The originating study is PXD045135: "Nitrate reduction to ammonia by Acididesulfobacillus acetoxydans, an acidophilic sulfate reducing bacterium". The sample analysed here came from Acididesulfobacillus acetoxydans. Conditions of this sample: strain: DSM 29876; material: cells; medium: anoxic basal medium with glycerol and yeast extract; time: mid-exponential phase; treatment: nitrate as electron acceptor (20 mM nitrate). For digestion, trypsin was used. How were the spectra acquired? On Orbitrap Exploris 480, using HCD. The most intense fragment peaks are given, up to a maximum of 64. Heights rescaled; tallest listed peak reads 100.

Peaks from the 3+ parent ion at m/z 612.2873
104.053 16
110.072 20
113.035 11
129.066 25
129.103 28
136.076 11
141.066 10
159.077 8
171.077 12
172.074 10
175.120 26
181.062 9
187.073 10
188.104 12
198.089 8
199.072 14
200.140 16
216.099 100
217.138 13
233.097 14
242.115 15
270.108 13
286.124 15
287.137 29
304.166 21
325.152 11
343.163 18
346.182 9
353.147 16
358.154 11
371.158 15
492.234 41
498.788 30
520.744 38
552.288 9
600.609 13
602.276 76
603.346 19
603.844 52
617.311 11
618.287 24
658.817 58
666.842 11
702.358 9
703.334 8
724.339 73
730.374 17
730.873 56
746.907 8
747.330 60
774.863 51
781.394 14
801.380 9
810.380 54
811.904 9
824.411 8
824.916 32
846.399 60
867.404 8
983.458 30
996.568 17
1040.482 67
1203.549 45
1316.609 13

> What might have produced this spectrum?
TNATMLYGHVENAEER
Certainty: 99%
Next best: nothing close

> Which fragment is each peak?
175.120 = y1, 304.166 = y2, 618.287 = y5, 747.330 = y6, 846.399 = y7, 983.458 = y8, 492.234 = y8²⁺, 1040.482 = y9, 520.744 = y9²⁺, 1203.549 = y10, 602.276 = y10²⁺, 658.817 = y11²⁺, 724.339 = y12²⁺, 774.863 = y13²⁺, 810.380 = y14²⁺, 867.404 = y15²⁺, 216.099 = b2, 287.137 = b3, 801.380 = y14-H2O²⁺, 198.089 = b2-H2O, 199.072 = b2-NH3, 270.108 = b3-NH3, 371.158 = b4-NH3, 188.104 = a2, 233.097 = internal-TM, 325.152 = internal-VEN-H2O, 343.163 = internal-VEN, 346.182 = internal-TML, 358.154 = internal-YGH, 104.053 = immonium M, 110.072 = immonium H, 136.076 = immonium Y